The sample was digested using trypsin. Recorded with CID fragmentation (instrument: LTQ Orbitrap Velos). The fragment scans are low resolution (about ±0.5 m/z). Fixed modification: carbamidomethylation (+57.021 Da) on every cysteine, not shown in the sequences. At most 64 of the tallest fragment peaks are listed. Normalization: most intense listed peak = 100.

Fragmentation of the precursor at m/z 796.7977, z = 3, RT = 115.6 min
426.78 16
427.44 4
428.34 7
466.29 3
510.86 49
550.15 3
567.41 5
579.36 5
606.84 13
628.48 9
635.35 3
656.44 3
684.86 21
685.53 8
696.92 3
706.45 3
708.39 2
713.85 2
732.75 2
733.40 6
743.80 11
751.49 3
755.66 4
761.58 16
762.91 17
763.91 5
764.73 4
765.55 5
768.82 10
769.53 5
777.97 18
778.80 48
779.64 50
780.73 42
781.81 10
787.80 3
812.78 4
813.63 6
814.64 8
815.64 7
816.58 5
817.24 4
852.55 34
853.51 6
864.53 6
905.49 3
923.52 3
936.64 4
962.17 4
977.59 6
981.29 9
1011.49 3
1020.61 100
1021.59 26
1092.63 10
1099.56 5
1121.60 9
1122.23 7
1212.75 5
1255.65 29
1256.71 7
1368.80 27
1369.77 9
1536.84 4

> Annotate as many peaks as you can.
- y4, 428.34
- y6, 656.44
- y8, 852.55
- y8(2+), 426.78
- y9, 923.52
- y10, 1020.61
- y10(2+), 510.86
- y11(2+), 567.41
- y13(2+), 706.45
- y14(2+), 762.91
- y18(2+), 962.17
- y19(2+), 1011.49
- b5, 466.29
- b6, 579.36
- b8, 765.55
- b9, 864.53
- b10, 977.59
- b11, 1092.63
- b12, 1255.65
- b12(2+), 628.48
- b13, 1368.80
- b13(2+), 684.86
- b14(2+), 733.40
- b15, 1536.84
- b15(2+), 768.82
- b19(2+), 981.29
- b22(2+), 1121.60
- y8 iso1, 853.51
- y10 iso1, 1021.59
- b12 iso1, 1256.71
- b13 iso1, 1369.77

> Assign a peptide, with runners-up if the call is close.
1) GVPLVLDAVIDYLPAPVDIPAIK [confident]